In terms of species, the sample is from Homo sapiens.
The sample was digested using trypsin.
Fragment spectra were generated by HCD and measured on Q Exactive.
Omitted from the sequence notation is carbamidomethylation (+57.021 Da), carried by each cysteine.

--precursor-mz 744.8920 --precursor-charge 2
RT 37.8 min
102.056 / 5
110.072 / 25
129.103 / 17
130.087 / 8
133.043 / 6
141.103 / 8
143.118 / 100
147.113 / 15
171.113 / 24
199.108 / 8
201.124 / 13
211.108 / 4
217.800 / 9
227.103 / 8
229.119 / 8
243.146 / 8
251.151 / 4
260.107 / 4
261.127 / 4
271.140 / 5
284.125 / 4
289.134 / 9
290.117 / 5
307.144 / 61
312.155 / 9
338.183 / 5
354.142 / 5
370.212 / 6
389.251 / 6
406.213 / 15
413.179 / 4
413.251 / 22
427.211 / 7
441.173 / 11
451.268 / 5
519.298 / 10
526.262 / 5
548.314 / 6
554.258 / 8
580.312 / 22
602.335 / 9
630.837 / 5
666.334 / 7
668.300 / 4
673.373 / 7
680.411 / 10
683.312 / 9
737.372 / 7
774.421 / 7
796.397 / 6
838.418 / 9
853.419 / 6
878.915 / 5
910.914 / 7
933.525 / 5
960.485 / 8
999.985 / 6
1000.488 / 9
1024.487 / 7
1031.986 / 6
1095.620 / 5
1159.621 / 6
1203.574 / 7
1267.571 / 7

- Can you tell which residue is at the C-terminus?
  K = lysine.

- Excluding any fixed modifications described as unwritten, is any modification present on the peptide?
  Reportable modification: yes; oxidation on M9 and a diglycine remnant of ubiquitin on K11.

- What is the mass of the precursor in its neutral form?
  It is 1487.769 Da, since (m/z − 1.00728) × 2 gives that value.

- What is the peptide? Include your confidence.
  EVTPEGLQM(+15.99)VK(+114.04)K, probability 0.99

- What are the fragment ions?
  - 102.056: a1
- 129.103: y1-H2O
- 130.087: y1-NH3
- 147.113: y1
- 201.124: a2
- 211.108: b2-H2O
- 229.119: b2
- 312.155: b3-H2O
- 389.251: y2
- 548.314: y9-CH4SO++
- 580.312: y9++
- 630.837: y10++
- 933.525: y7
- 1095.620: y9-CH4SO
- 1159.621: y9